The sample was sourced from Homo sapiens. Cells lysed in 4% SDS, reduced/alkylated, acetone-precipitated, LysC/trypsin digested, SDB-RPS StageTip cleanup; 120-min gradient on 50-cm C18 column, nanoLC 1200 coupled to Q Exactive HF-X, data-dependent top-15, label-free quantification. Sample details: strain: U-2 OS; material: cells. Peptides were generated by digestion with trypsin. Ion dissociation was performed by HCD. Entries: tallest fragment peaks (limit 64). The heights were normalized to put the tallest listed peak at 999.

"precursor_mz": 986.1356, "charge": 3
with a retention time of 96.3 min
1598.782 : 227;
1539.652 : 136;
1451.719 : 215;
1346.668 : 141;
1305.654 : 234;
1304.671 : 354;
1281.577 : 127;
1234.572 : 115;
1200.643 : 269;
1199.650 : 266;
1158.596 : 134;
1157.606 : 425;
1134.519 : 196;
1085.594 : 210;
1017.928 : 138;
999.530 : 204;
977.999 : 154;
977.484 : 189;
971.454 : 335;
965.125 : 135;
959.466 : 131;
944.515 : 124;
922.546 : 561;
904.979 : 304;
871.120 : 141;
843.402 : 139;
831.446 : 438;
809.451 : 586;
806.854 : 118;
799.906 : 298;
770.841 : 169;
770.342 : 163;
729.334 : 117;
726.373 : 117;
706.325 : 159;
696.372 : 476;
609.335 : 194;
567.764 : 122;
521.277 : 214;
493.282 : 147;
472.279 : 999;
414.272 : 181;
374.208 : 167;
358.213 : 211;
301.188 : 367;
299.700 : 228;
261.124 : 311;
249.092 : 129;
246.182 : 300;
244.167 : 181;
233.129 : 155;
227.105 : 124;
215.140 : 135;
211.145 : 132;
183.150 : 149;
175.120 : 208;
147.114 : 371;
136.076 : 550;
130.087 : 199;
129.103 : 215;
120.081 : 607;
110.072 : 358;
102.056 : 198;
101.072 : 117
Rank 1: TM[+15.9949]ETLHLEYFEEAM[+15.9949]NYLLSHPEVK
Match probability: 99%
Elemental formula: C132H198N30O43S2; Calculated monoisotopic mass: 2955.3670 Da; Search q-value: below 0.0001; Measured neutral mass: 2955.385 Da; Order not fixed by the main ion series: T1-M2, E3-H6, L7-E8, P21-E22
Peak identities:
ion	m/z
Imm-E	102.056
Imm-H	110.072
Imm-F	120.081
y_1-H2O	129.103
y_1-NH3	130.087
Imm-Y	136.076
y_1	147.114
int. TL	215.140
int. PE	227.105
y_2	246.182
b_2	249.092
y_4	472.279
int. LHLE	493.282
b_9^2	567.764
y_5	609.335
y_6	696.372
b_6	729.334
b_12^2	770.342
b_12^2 M+1	770.841
y_7	809.451
y_8	922.546
b_8	971.454
b_16^2	1017.928
y_9	1085.594
b_9	1134.519
y_10	1199.650
y_10 M+1	1200.643
b_10	1281.577
y_11	1346.668
Probably mixed in: YPIFFFGTHETAFLGPK [z=2] - y_2 244.167, b_2 261.124, y_3 301.188, b_3 374.208, y_4 414.272, b_4 521.277, y_9 999.530, y_11 1157.606, y_12 1304.671